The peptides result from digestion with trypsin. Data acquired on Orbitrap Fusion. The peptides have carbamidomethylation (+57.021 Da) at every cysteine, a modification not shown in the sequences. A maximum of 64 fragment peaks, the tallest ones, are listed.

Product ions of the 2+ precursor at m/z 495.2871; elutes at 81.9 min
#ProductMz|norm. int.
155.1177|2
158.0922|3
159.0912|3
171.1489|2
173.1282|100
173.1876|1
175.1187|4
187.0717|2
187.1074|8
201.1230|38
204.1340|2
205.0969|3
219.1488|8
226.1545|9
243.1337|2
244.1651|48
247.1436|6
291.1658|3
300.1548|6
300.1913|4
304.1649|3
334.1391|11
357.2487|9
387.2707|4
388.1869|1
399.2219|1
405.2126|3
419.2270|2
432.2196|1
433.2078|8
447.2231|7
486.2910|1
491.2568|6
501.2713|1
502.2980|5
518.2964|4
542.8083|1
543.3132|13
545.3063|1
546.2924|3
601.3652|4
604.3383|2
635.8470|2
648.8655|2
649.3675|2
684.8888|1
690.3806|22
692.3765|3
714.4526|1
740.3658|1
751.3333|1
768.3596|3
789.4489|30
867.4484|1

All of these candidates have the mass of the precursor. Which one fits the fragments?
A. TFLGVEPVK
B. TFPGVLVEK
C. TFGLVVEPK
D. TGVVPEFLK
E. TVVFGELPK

E, sequence TVVFGELPK. b and y ions matched in the spectrum: 2 for A, 0 for B, 3 for C, 0 for D and 8 for E.

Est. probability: 99%
Annotated peaks:
y2 +PK	244.1651
y3 +L	357.2487
y4 +E	486.2910
y5 +G	543.3132
y6 +F	690.3806
y7 +V	789.4489
b2 +TV	201.1230
b3 +V	300.1913
y2-H2O	226.1545
a2	173.1282
internal GE	187.0717
internal FG	205.0969
internal VF-CO	219.1488
internal EL	243.1337
internal VF	247.1436
internal GEL	300.1548
internal VFG	304.1649
internal FGE	334.1391
internal VFGE	433.2078
internal FGEL	447.2231
Probable co-eluting peptide: NAAREPEIVDLVR, charge 3, m/z 494.61; its peaks: y1 175.1187, y3 387.2707, y4 502.2980, y5 601.3652, y6 714.4526, b7 768.3596